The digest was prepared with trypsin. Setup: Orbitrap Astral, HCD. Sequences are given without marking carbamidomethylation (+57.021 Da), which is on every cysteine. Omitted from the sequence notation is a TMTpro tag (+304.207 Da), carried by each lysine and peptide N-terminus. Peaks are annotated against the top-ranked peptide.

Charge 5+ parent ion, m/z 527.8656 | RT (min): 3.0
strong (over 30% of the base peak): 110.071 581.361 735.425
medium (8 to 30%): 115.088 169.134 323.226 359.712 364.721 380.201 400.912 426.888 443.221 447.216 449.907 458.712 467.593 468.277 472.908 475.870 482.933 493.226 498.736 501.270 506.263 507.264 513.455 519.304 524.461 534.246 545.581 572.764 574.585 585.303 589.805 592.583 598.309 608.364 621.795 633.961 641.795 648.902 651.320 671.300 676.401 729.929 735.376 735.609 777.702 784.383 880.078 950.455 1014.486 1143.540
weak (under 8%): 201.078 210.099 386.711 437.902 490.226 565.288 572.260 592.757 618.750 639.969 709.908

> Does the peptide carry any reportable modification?
No modifications to list.

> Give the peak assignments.
y4: 534.246
y5 +H: 671.300
y6 +L: 784.383
y7²⁺ +T: 443.221
y8 +E: 1014.486
y9²⁺ +E: 572.260
y10²⁺ +V: 621.795
y11³⁺ +P: 447.216
y17³⁺: 639.969
b1 +Y: 468.277
b2 +L: 581.361
b3²⁺ +H: 359.712
b6²⁺ +APD: 501.270
b7³⁺ +H: 380.201
b8²⁺ +G: 598.309
y8-H2O²⁺: 498.736
precursor-NH3⁵⁺: 524.461
imm. H: 110.071

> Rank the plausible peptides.
YLHAPDHGTPVEETLHACQR
Chance of being right: 99%

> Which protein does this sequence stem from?
Aflatoxin B1 aldehyde reductase member 2 (AKR7A2, O43488), residues 139 to 158.

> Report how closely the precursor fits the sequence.
We calculate m/z 527.8659, so the error is -0.7 ppm.

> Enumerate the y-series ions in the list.
y4, y5, y6, y7, y8, y9, y10, y11 and y17.